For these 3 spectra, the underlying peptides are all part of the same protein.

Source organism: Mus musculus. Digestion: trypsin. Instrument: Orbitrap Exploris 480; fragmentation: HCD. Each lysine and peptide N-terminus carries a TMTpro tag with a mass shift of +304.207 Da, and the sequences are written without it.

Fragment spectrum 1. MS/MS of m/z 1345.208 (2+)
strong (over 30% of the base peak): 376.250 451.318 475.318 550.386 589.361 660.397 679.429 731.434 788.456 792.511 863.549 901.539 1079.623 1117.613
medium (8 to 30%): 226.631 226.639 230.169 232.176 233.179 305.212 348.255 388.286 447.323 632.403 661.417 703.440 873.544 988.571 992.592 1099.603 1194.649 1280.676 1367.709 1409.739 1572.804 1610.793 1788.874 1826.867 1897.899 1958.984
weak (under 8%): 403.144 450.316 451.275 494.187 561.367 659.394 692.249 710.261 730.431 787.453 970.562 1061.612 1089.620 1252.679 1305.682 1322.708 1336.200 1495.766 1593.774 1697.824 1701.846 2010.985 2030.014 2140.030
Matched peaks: 451.318 y1 +K, 550.386 y2 +V, 679.429 y3 +E, 792.511 y4 +I, 863.549 y5 +A, 992.592 y6 +E, 1079.623 y7 +S, 1194.649 y8 +D, 1322.708 y9 +Q, 1409.739 y10 +S, 1572.804 y11 +Y, 1701.846 y12 +E, 1788.874 y13 +S, 1958.984 y15 +GL, 2030.014 y16 +A, 376.250 b1 +A, 475.318 b2 +V, 589.361 b3 +N, 660.397 b4 +A, 731.434 b5 +A, 788.456 b6 +G, 901.539 b7 +L, 988.571 b8 +S, 1117.613 b9 +E, 1280.676 b10 +Y, 1367.709 b11 +S, 1495.766 b12 +Q, 1610.793 b13 +D, 1697.824 b14 +S, 1826.867 b15 +E, 1897.899 b16 +A, 2010.985 b17 +I, 2140.030 b18 +E, 661.417 y3-H2O, 1061.612 y7-H2O, 1305.682 y9-NH3, 970.562 b8-H2O, 1099.603 b9-H2O, 1593.774 b13-NH3, 348.255 a1, 447.323 a2, 561.367 a3, 632.403 a4, 703.440 a5, 873.544 a7, 1089.620 a9, 1252.679 a10, 1336.200 p-H2O^2+, 403.144 int(DSEA), 494.187 int(YSQD), 305.212 cleaved tag
What it could be:
1) AVNAAGLSEYSQDSEAIEVK	almost certain, 99%

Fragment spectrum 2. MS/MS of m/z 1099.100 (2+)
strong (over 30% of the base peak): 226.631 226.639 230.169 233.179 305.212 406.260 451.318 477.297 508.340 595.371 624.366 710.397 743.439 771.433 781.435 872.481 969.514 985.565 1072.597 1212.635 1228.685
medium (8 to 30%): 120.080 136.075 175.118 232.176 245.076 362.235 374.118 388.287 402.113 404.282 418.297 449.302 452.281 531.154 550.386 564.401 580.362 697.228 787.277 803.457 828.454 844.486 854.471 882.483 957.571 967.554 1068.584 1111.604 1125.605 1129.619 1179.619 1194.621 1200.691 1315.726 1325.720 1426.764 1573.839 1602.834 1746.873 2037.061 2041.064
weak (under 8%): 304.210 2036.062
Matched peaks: 451.318 y1 +K, 508.340 y2 +G, 595.371 y3 +S, 710.397 y4 +D, 781.435 y5 +A, 882.483 y6 +T, 969.514 y7 +S, 1068.584 y8 +V, 1125.605 y9 +G, 1212.635 y10 +S, 1325.720 y11 +I, 1426.764 y12 +T, 1573.839 y13 +F, 406.260 b1 +T, 477.297 b2 +A, 624.366 b3 +F, 771.433 b4 +F, 872.481 b5 +T, 985.565 b6 +I, 1072.597 b7 +S, 1129.619 b8 +G, 1228.685 b9 +V, 1315.726 b10 +S, 1602.834 b13 +TAD, 1746.873 b15 +SG, 1194.621 y10-H2O, 854.471 b5-H2O, 967.554 b6-H2O, 1111.604 b8-H2O, 449.302 a2, 743.439 a4, 844.486 a5, 957.571 a6, 1200.691 a9, 120.080 imm. F, 305.212 cleaved tag
What it could be:
1) TAFFTISGVSTADSGK	almost certain, 99%

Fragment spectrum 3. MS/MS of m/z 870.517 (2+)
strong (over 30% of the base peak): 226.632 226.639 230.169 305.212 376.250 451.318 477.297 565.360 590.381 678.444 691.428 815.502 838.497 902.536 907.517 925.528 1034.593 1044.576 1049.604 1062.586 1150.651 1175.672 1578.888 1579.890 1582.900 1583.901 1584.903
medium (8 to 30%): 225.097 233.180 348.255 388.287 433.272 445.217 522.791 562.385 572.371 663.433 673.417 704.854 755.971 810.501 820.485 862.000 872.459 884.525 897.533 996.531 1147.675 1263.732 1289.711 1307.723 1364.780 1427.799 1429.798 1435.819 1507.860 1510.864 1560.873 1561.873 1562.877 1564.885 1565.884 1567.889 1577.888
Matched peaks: 451.318 y1 +K, 565.360 y2 +N, 678.444 y3 +L, 815.502 y4 +H, 902.536 y5 +S, 1049.604 y6 +F, 1150.651 y7 +T, 1263.732 y8 +L, 1364.780 y9 +T, 376.250 b1 +A, 477.297 b2 +T, 590.381 b3 +L, 691.428 b4 +T, 838.497 b5 +F, 925.528 b6 +S, 1062.586 b7 +H, 1175.672 b8 +L, 1289.711 b9 +N, 884.525 y5-H2O, 572.371 b3-H2O, 673.417 b4-H2O, 820.485 b5-H2O, 907.517 b6-H2O, 1044.576 b7-H2O, 522.791 b7-H2O^2+, 348.255 a1, 562.385 a3, 663.433 a4, 810.501 a5, 897.533 a6, 1034.593 a7, 1147.675 a8, 862.000 p-NH3^2+, 225.097 int(SH), 305.212 cleaved tag
What it could be:
1) ATLTFSHLNK	almost certain, 99%

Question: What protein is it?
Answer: Myomesin-1 (Myom1, Q62234).